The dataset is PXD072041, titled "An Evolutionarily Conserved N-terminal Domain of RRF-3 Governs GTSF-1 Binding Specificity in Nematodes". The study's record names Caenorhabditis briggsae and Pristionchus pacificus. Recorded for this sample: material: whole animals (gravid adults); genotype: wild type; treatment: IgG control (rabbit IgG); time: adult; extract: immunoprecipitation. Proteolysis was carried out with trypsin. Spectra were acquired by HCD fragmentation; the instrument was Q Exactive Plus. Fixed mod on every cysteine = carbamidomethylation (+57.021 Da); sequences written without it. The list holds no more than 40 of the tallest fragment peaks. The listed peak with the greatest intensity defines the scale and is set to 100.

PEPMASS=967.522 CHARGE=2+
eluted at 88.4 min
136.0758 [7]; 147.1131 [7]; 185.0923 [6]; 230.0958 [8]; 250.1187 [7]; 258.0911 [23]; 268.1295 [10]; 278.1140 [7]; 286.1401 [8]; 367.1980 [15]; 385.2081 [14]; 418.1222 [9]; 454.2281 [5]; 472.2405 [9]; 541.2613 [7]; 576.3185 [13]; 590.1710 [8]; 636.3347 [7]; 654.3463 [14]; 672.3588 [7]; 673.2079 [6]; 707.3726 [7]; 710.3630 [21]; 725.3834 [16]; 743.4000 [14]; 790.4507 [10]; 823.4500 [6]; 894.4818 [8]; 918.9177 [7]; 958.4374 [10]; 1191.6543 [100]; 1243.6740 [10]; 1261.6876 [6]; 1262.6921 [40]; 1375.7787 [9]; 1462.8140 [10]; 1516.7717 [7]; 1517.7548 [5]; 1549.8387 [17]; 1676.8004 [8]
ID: SPTVSSLAPSLALPQYFR
How sure: almost certain, 99%
Close rivals: n/a
Modified residues: none | Elemental formula: C89H140N22O26 | Matched intensity: 68% | Bonds covered: 10 of 17 | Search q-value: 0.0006 | Order not shown by the fragments: S1-P2, P9-L11, P14-R18
Fragment assignments: 136.0758 Imm-Y; 185.0923 b2; 268.1295 b3-18; 286.1401 b3; 367.1980 b4-18; 385.2081 b4; 454.2281 b5-18; 472.2405 b5; 541.2613 b6-18; 654.3463 b7-18; 672.3588 b7; 710.3630 y5; 725.3834 b8-18; 743.4000 b8; 823.4500 y6; 894.4818 y7; 1191.6543 y10; 1262.6921 y11; 1375.7787 y12; 1462.8140 y13; 1549.8387 y14